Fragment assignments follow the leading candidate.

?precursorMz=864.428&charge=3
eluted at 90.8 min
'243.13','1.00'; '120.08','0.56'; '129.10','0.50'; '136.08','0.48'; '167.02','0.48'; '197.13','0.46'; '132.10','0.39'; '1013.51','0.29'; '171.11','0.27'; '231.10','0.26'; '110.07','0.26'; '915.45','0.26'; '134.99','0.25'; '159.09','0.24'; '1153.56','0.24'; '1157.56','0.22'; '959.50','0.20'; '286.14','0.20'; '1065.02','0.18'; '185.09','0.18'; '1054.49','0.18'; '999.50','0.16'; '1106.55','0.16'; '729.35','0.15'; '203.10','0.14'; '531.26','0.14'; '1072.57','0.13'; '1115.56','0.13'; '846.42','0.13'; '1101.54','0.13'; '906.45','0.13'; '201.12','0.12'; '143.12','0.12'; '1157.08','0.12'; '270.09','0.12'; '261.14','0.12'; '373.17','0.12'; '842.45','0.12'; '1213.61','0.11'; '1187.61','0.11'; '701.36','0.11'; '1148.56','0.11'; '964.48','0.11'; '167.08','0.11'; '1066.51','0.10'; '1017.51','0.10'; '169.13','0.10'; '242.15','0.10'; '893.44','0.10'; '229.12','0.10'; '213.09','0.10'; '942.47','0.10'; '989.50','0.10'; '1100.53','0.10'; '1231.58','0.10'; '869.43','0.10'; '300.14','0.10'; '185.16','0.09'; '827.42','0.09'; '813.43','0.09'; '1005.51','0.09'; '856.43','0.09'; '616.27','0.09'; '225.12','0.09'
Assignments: 132.10 [y1+]; 261.14 [y2+]; 1153.56 [y20++]; 171.11 [b2+]; 286.14 [b3+]; 373.17 [b4+]; 616.27 [b6+]; 729.35 [b7+]; 842.45 [b8+]; 989.50 [b9+]; 1213.61 [b11+]; 915.45 [b16++]; 1013.51 [b18++]; 1065.02 [b19++]; 1115.56 [b20++]; 243.13 [y2-H2O+]; 1101.54 [y19-NH3++]; 906.45 [b16-H2O++]; 1106.55 [b20-H2O++]; 1157.08 [b21-H2O++]; 1157.56 [b21-NH3++]; 143.12 [a2+]; 169.13 [PV-CO internal]; 185.09 [TT-H2O internal]; 197.13 [PV internal]; 203.10 [TT internal]; 213.09 [TE-H2O internal]; 231.10 [TE internal]; 300.14 [PVC internal]; 110.07 [immonium H]; 120.08 [immonium F]; 159.09 [immonium W]
Proposed peptide: LGDSWGILFSHPRDFTPVCTTEL (confidence 99%)
PTMs: none
Molecular formula: C118H175N29O35S
Protein match: Peroxiredoxin-6 (PRDX6, P30041)
Position in protein: 29-51
Measured neutral mass: 2590.262 Da
Residues the ladder does not order: L1-G2, W5-G6, S10-H11, P12-T16, P17-V18

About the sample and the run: Species listed for the study: Escherichia coli and Homo sapiens. Sample conditions: strain: A549; material: cells. Protease digestion: not performed. Fragmentation was carried out by HCD, with Orbitrap Exploris 480 as the instrument.